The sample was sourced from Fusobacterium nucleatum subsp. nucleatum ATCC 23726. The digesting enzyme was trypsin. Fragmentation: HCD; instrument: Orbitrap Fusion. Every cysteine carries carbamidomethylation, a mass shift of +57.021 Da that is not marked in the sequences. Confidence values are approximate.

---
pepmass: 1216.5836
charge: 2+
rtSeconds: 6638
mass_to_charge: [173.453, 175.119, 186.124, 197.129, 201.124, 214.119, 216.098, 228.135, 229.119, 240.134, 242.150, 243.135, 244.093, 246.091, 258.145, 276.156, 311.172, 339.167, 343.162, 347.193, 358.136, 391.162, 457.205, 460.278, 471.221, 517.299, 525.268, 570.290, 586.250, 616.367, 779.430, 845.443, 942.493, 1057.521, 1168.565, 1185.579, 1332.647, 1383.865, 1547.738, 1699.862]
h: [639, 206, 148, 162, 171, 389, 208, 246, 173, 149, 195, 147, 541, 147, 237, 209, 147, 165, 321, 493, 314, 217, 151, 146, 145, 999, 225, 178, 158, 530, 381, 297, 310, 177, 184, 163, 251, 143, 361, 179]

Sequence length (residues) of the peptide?
Residues: 21.

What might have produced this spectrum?
VNENLDSISQFQDYYVGLAEK
Estimated confidence: almost certain, 99%
Alternatives: nothing close

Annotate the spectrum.
186.124 → a2
201.124 → internal SI
214.119 → b2
216.098 → internal SQ
228.135 → internal NL
229.119 → internal LD
242.150 → internal GLA
244.093 → internal NE
258.145 → y2-H2O
276.156 → y2
343.162 → b3
347.193 → y3
358.136 → internal NEN
391.162 → internal FQD
457.205 → b4
460.278 → y4
471.221 → internal NENL
517.299 → y5
570.290 → b5
616.367 → y6
779.430 → y7
942.493 → y8
1057.521 → y9
1185.579 → y10
1332.647 → y11
1547.738 → y13

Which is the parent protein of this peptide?
peptidylprolyl isomerase (HMPREF0397_0661, D5RBS6), residues 281 to 301.

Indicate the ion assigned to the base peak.
The annotation at m/z 517.299 is y5, which stands for the last 5 residues (GLAEK), charge 1+.